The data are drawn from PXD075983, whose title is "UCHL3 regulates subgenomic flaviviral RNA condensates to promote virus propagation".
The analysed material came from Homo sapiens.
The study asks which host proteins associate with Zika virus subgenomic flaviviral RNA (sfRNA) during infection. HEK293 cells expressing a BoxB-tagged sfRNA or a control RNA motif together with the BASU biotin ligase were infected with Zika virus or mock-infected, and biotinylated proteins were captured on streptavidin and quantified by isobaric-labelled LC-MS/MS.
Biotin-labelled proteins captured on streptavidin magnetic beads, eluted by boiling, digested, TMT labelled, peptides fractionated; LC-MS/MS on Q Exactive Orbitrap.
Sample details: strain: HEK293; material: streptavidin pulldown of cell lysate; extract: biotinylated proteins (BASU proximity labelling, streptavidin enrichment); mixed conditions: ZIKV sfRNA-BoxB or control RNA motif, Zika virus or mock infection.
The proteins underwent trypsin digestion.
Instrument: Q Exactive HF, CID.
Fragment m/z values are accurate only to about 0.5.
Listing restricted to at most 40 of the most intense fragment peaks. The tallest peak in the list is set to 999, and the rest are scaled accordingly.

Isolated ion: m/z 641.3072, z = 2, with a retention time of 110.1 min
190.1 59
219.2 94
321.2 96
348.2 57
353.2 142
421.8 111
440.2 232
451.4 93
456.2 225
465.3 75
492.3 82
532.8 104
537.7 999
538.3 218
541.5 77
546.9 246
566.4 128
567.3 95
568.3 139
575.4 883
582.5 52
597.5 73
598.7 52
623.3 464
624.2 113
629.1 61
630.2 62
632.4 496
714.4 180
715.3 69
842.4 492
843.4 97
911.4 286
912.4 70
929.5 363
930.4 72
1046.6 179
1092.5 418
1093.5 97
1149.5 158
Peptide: (+304.21)-DFFQSYGN (prob. 99%)
Modifications: a TMTpro tag on the N-terminus
Elemental formula: C53[13C]7H81N11[15N]2O18
Monoisotopic mass: 1280.5998 Da
Precursor mass error: +0.0 ppm
Matched intensity: 42%
Bond coverage: 6 of 7
Protein: Ras GTPase-activating protein-binding protein 1 (G3BP1, Q13283)
Residues: 358-365
Protein's organism: Homo sapiens
Precursor neutral mass: 1280.600 Da
Residues whose order the peaks leave open: D1-F2
Matched peaks:
190.1 y2 +GN
353.2 y3 +Y
440.2 y4 +S
568.3 y5 +Q
567.3 b2 +(+304.21)-DF
714.4 b3 +F
842.4 b4 +Q
929.5 b5 +S
1092.5 b6 +Y
1149.5 b7 +G
911.4 b5-H2O
632.4 p-H2O++
843.4 b4 isotope
930.4 b5 isotope
1093.5 b6 isotope